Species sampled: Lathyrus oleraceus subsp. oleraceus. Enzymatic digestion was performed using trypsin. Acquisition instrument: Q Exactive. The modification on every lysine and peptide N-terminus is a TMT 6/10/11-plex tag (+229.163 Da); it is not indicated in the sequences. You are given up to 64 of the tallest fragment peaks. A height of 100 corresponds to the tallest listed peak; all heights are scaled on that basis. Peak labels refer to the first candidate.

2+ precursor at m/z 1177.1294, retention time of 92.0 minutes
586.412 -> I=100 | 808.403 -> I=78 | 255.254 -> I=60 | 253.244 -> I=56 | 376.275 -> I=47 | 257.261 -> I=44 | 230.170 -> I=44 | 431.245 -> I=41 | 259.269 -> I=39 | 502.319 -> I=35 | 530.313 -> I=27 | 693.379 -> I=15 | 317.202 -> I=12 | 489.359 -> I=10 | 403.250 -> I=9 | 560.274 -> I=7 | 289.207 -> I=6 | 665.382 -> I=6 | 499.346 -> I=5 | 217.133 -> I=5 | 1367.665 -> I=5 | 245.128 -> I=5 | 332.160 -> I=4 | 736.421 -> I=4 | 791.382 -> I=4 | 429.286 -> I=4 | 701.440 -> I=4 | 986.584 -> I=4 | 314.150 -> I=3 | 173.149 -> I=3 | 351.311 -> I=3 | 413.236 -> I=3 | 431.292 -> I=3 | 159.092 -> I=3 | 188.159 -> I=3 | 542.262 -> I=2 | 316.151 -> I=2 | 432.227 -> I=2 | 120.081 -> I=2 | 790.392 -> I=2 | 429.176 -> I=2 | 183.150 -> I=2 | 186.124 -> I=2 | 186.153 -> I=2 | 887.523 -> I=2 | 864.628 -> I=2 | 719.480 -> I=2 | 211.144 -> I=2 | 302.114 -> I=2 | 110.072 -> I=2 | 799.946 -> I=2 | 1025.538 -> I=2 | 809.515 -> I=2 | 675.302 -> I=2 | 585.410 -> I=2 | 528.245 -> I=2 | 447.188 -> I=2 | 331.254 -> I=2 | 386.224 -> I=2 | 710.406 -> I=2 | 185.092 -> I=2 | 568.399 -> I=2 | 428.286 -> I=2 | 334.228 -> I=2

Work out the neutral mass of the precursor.
With 1.00728 as the proton mass, (m/z − 1.00728) × 2 = 2352.244 Da.

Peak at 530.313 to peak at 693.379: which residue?
With a residue mass of 163.063, tyrosine (Y) matches the gap of 163.066.

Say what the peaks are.
y1 = 376.275, y2 = 489.359, y3 = 586.412, y4 = 701.440, y5 = 887.523, y6 = 986.584, b1 = 317.202, b2 = 431.245, b3 = 530.313, b4 = 693.379, b5 = 808.403, b10 = 1367.665, y3-H2O = 568.399, b2-H2O = 413.236, b5-H2O = 790.392, b5-NH3 = 791.382, a1 = 289.207, a2 = 403.250, a3 = 502.319, a4 = 665.382, int(PL-CO) = 183.150, int(PL) = 211.144, int(PF-CO) = 217.133, int(PF) = 245.128, int(WD) = 302.114, int(PFS-H2O) = 314.150, int(SLD) = 316.151, int(PFS) = 332.160, int(DPFS) = 447.188, int(PFSLD) = 560.274, imm. F = 120.081, imm. W = 159.092, intact tag = 230.170

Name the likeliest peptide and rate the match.
  SNVYDPFSLDVWDPLK | very strong